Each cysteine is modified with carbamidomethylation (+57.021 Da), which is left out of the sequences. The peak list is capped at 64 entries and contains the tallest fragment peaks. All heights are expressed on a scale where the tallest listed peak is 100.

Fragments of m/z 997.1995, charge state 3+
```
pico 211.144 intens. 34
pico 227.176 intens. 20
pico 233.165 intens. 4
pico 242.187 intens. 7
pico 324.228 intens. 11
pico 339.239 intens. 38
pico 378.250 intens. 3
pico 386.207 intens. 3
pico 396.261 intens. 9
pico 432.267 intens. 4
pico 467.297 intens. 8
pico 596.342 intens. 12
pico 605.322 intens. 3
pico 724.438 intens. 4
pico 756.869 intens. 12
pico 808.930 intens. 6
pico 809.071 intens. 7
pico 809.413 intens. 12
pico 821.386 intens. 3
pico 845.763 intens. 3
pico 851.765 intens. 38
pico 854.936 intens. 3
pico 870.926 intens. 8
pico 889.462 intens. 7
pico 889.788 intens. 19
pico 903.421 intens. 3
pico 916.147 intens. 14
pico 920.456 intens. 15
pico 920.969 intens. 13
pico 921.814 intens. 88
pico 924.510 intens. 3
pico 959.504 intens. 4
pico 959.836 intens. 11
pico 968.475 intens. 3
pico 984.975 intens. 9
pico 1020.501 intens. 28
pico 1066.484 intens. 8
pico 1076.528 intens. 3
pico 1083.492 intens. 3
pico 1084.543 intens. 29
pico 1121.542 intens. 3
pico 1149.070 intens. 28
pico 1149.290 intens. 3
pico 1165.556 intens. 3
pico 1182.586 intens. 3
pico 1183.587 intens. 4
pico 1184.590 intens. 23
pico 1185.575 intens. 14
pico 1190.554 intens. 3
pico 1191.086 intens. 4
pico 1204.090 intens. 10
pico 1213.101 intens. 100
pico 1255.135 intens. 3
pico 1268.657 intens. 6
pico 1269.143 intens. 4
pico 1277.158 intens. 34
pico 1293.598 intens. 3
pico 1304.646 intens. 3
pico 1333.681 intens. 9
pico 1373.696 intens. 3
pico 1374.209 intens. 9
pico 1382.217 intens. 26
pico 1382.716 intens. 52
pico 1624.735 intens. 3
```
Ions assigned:
432.27 → y3 +TRR
920.46 → y7
1083.49 → y8 +Y
1182.59 → y9 +V
756.87 → y12++ +TTQ
821.39 → y13++ +E
870.93 → y14++ +V
984.98 → y16++ +EV
1020.50 → y17++ +A
1084.54 → y18++ +K
1149.07 → y19++ +E
1184.59 → y20++ +A
1213.10 → y21++ +G
1277.16 → y22++ +K
1333.68 → y23++ +L
889.46 → y23+++
1382.22 → y24++ +P
921.81 → y24+++
959.50 → y25+++ +L
227.18 → b2 +LL
324.23 → b3 +P
903.42 → y7-NH3
1066.48 → y8-NH3
1165.56 → y9-NH3
1293.60 → y10-NH3
1624.74 → y13-NH3
1204.09 → y21-H2O++
1373.70 → y24-NH3++
467.30 → b9-NH3++
211.14 → int LP
242.19 → int LK
339.24 → int PLK
386.21 → int KGAE
396.26 → int PLKG
596.34 → int PLKGAE
959.84 → y25+++ isotope
1183.59 → y9 isotope
1374.21 → y24-NH3++ isotope
1382.72 → y24++ isotope
First choice: LLPLKGAEKAEVVETTQVYTEEETRR 99%
Formula: C130H217N35O45
Calculated mass: 2988.5768 Da
Mass error: -0.0 ppm
Matched intensity: 79%
Bonds covered: 17 of 25
Protein: Plectin (PLEC, Q15149)
Taxon: Homo sapiens
Stretches of unproven order: E11-V12, T15-Q17, T20-E23, T24-R26

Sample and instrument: Sample source (organism): Homo sapiens. Sample details: material: lung tissue; clinical group: lung squamous cell carcinoma tumor; method: label-free LC-MS/MS, Q Exactive, basic reversed-phase fractionation; fraction: bRPLC fraction 06. The enzyme used for digestion was trypsin. Which fragmentation method? HCD.